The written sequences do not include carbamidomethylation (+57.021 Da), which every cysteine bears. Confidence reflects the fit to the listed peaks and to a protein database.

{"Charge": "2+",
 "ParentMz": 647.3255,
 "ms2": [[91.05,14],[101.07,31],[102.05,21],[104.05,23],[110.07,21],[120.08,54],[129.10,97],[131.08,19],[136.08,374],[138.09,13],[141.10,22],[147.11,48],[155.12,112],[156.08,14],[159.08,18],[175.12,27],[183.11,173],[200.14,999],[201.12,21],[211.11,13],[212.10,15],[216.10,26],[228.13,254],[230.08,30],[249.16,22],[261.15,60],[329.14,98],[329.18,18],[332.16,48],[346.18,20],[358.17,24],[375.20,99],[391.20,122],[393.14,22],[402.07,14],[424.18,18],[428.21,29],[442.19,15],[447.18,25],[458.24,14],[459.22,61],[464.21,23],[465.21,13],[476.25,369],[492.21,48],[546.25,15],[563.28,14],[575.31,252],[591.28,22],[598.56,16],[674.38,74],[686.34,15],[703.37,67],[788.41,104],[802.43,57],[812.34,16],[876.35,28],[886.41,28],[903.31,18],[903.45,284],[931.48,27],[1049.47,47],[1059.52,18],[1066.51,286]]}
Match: NLYN[Deamidated]NVVTNNK, probability 85% / NLYNN[Deamidated]VVTNNK, probability 15%
Positional isomers that this scan does not fully resolve.
Formula: C55H88N16O20
Observed mass: 1292.636 Da
Stretches of unproven order: N1-L2
Peaks accounted for, taking the likeliest candidate:
y1-H2O 129.10
immonium Y 136.08
y1 147.11
int. VT-H2O 183.11
a2 200.14
int. VT 201.12
b2-NH3 211.11
int. TN 216.10
b2 228.13
int. N[Deamidated]N 230.08
y2 261.15
int. N[Deamidated]NV 329.14
y3-NH3 358.17
y3 375.20
b3 391.20
int. YN[Deamidated]N 393.14
int. N[Deamidated]NVV 428.21
y4-H2O 458.24
y4-NH3 459.22
y4 476.25
int. YN[Deamidated]NV 492.21
y5 575.31
y6 674.38
y7 788.41
y8 903.45
y9 1066.51

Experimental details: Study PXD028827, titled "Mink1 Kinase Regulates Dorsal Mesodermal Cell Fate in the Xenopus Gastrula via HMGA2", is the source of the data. In terms of species, the sample is from Xenopus tropicalis. Acquisition was done on LTQ Orbitrap Elite.